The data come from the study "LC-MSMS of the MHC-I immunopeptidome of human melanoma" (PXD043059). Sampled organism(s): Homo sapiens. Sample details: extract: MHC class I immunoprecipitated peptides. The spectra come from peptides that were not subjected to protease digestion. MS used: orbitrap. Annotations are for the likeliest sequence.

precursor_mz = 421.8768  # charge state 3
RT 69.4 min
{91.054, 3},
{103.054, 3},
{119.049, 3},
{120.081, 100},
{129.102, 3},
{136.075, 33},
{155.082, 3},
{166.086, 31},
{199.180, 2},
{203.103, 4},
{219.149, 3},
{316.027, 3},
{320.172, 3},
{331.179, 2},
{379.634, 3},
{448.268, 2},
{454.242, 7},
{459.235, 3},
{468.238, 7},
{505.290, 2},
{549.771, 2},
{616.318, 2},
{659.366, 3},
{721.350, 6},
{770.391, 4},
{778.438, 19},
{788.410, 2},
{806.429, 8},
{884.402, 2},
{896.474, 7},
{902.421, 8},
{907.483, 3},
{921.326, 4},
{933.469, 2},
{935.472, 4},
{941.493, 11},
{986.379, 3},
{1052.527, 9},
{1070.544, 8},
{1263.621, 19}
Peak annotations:
- 120.081: imm. F
- 136.075: imm. Y
- 155.082: GP internal
- 166.086: y(1)
- 320.172: b(2)
- 448.268: b(3)
- 459.235: b(8)-H2O²⁺
- 468.238: b(8)²⁺
- 505.290: b(4)
- 549.771: b(9)²⁺
- 659.366: b(6)
- 778.438: a(7)
- 788.410: b(7)-H2O
- 806.429: b(7)
- 907.483: a(8)
- 935.472: b(8)
- 1263.621: precursor
Best candidate: RYKGPGFEYF
ID confidence: almost certain
Modifications: none
Error: +0.1 ppm
Explained intensity: 71%
Bonds covered: 7 of 9
Source protein: Pseudouridylate synthase RPUSD2 (RPUSD2, Q8IZ73)
Position in protein: 522-531
Neutral mass: 1262.609 Da
Stretches of unproven order: R1-Y2, P5-G6